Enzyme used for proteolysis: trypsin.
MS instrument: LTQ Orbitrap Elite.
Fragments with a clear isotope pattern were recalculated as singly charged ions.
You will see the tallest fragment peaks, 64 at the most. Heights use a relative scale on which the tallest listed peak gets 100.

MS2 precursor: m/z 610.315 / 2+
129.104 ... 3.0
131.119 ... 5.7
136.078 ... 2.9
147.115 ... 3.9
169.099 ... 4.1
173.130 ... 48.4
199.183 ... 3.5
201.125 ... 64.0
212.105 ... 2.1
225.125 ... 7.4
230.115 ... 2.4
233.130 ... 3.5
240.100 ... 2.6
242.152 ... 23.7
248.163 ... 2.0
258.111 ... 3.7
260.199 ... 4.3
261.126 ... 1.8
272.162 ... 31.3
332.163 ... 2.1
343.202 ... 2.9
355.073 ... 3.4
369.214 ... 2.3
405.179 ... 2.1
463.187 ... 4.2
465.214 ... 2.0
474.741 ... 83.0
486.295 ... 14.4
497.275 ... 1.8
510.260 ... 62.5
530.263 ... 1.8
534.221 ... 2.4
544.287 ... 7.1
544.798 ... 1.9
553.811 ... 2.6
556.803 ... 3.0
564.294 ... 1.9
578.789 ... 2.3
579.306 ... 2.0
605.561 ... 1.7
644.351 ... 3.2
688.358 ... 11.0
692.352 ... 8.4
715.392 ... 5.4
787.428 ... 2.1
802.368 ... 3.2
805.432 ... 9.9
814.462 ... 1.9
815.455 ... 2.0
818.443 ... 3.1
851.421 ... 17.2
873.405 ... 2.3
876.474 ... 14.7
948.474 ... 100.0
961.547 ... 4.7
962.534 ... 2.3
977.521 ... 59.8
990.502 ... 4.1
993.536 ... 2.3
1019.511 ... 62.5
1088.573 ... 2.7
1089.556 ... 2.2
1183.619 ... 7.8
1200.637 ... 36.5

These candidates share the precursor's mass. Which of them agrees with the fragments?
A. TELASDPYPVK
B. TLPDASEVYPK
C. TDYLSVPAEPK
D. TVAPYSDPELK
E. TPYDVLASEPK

Option D, TVAPYSDPELK. b and y ions matched to peaks: 1 for A, 1 for B, 1 for C, 12 for D and 2 for E.

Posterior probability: 0.99
Matched peaks: 948.474 -> y8; 474.741 -> y8^2+; 201.125 -> b2; 510.260 -> y9^2+; 1019.511 -> y9; 173.130 -> a2; 272.162 -> b3; 851.421 -> y7; 486.295 -> y4; 688.358 -> y6; 260.199 -> y2; 463.187 -> int PYSD; 169.099 -> int AP; 147.115 -> y1; 233.130 -> int PY-CO; 129.104 -> y1-H2O; 136.078 -> Y immonium; 369.214 -> b4; 332.163 -> int APY; 261.126 -> int PY